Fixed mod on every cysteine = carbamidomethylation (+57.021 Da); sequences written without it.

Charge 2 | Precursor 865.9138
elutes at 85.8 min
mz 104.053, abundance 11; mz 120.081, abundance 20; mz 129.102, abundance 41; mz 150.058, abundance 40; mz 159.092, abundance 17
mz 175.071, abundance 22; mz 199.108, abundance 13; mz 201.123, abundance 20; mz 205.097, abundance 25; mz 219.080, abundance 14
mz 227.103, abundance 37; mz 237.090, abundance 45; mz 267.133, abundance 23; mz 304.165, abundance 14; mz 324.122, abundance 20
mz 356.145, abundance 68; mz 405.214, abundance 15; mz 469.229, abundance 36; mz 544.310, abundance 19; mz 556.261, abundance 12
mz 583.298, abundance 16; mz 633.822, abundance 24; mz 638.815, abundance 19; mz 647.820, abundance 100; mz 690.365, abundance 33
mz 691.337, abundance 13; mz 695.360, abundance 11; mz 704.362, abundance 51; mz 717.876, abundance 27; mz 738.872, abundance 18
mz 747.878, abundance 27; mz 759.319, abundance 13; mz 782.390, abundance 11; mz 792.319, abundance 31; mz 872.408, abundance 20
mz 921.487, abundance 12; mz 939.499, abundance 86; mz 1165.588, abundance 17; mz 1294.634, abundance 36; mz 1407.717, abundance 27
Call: KGETKTFFPEEISSM (prob. 90%)
Modifications: none
Mass error: -5.9 ppm
Cleavages seen: 7 of 14
Protein: Heat shock-related 70 kDa protein 2 (HSPA2, P54652)
Position in protein: 109-123
Peptide ends: one end was not made by the enzyme
Interpreted peaks:
mz 104.053, abundance 11, id immonium M; mz 120.081, abundance 20, id immonium F; mz 129.102, abundance 41, id unknown; mz 150.058, abundance 40, id y1+; mz 159.092, abundance 17, id unknown
mz 175.071, abundance 22, id internal-SS; mz 199.108, abundance 13, id internal-PE-CO; mz 201.123, abundance 20, id internal-IS; mz 205.097, abundance 25, id unknown; mz 219.080, abundance 14, id y2-H2O+
mz 227.103, abundance 37, id internal-PE; mz 237.090, abundance 45, id y2+; mz 267.133, abundance 23, id unknown; mz 304.165, abundance 14, id unknown; mz 324.122, abundance 20, id y3+
mz 356.145, abundance 68, id internal-PEE; mz 405.214, abundance 15, id unknown; mz 469.229, abundance 36, id internal-PEEI; mz 544.310, abundance 19, id b5+; mz 556.261, abundance 12, id internal-PEEIS
mz 583.298, abundance 16, id b10++; mz 633.822, abundance 24, id unknown; mz 638.815, abundance 19, id b11-H2O++; mz 647.820, abundance 100, id b11++; mz 690.365, abundance 33, id unknown
mz 691.337, abundance 13, id unknown; mz 695.360, abundance 11, id b12-H2O++; mz 704.362, abundance 51, id b12++; mz 717.876, abundance 27, id unknown; mz 738.872, abundance 18, id b13-H2O++
mz 747.878, abundance 27, id b13++; mz 759.319, abundance 13, id unknown; mz 782.390, abundance 11, id b14-H2O++; mz 792.319, abundance 31, id unknown; mz 872.408, abundance 20, id unknown
mz 921.487, abundance 12, id b8-H2O+; mz 939.499, abundance 86, id b8+; mz 1165.588, abundance 17, id b10+; mz 1294.634, abundance 36, id b11+; mz 1407.717, abundance 27, id b12+

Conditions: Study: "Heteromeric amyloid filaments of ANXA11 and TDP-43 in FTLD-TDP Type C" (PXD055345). The sample analysed here came from Homo sapiens. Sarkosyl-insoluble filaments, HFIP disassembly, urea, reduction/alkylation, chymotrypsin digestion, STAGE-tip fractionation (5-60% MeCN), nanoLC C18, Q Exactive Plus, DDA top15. The sample: material: prefrontal cortex, sarkosyl-insoluble filament extract; clinical group: FTLD-TDP type C; extract: sarkosyl-insoluble, chymotrypsin digest; fraction: 3. The proteins were cleaved with chymotrypsin. Instrument: Q Exactive Plus; fragmentation: HCD.